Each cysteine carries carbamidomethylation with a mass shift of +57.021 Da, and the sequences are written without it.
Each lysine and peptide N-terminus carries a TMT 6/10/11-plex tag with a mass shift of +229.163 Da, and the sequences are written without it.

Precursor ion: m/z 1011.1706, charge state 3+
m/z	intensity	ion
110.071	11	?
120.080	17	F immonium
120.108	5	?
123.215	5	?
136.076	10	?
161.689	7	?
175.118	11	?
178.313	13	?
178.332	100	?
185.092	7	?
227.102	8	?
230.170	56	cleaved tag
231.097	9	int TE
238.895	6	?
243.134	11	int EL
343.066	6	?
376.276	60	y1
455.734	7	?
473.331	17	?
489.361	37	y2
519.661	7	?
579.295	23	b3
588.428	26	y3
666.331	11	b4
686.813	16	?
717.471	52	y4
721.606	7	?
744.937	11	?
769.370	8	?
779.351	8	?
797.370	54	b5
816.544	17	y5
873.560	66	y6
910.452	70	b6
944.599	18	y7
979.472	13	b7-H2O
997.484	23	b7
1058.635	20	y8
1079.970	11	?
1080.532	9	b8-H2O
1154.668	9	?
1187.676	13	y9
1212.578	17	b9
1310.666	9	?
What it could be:
1. SFDSMISTNCTEELENAGVEVLK - 0.99
Modifications: only the fixed ones | Share of listed intensity explained: 67% | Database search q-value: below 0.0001 | Order not shown by the fragments: S1-D3, T8-N9, C10-L14

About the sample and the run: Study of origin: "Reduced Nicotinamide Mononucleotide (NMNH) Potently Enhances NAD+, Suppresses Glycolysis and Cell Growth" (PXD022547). Sampled organism(s): Homo sapiens. The peptides result from digestion with trypsin. Recorded with HCD fragmentation (instrument: Orbitrap Fusion Lumos).